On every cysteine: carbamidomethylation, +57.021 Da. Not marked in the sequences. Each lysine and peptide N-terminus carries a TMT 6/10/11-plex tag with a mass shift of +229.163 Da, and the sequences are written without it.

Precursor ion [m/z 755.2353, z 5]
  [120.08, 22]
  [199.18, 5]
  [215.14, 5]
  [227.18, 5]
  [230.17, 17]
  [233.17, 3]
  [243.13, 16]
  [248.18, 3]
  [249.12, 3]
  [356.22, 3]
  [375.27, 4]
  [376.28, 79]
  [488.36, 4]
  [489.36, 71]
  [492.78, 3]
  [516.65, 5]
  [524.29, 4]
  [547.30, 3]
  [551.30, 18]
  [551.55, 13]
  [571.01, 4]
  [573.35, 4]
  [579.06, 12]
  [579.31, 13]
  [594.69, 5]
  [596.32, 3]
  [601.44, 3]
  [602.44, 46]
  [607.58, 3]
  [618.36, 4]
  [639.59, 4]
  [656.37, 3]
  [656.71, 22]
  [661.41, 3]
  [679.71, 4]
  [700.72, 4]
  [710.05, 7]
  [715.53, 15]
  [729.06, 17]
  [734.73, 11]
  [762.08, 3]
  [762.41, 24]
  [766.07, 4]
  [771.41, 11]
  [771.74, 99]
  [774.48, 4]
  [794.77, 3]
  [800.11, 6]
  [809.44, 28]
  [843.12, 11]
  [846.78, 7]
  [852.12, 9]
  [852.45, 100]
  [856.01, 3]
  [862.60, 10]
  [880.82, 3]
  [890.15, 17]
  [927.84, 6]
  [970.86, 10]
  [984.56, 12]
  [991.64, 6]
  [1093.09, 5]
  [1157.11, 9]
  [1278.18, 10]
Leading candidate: TLEGGRKPLHYAADCGQLEILEFLLLK (firm)
Chemical formula: C164[13C]12H286N39[15N]3O46S
Mass error: +0.9 ppm
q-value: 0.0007
Source protein: Myotrophin (MTPN, P58546)
Location: 31-57
Taxon: Homo sapiens
Residues the ladder does not order: T1-E3, G4-H10
Explained peaks:
120.08: Imm-F
199.18: int. IL-CO
215.14: int. LE-CO
227.18: int. IL
230.17: cleaved tag
243.13: int. LE
356.22: int. LEI
376.28: y1
489.36: y2
516.65: b10 3+
571.01: b11 3+
573.35: b3
594.69: b12 3+
602.44: y3
618.36: b13 3+
656.71: b14 3+
710.05: b15 3+
715.53: y4
729.06: b16 3+
771.74: b17 3+
774.48: b10 2+
809.44: b18 3+
852.45: b19 3+
856.01: b11 2+
862.60: y5
890.15: b20 3+
927.84: b21 3+
970.86: b22 3+
984.56: b14 2+
991.64: y6
1093.09: b16 2+
1157.11: b17 2+
1278.18: b19 2+

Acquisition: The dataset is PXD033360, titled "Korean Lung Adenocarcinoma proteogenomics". The sample originates from Homo sapiens. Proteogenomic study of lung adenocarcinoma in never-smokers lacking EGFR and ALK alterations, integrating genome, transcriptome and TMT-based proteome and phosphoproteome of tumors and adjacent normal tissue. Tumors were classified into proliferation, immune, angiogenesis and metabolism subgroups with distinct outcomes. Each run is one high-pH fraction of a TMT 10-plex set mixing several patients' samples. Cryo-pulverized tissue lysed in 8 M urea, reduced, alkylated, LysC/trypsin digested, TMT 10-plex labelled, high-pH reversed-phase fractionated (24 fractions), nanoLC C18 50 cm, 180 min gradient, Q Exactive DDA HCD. Experimental condition: material: lung tissue; clinical group: never-smoker lung adenocarcinoma without EGFR or ALK alteration; extract: tryptic peptides, high-pH reversed-phase fraction, global proteome; fraction: 18. Cleavage enzyme: trypsin. Spectra from Q Exactive, fragmentation method HCD.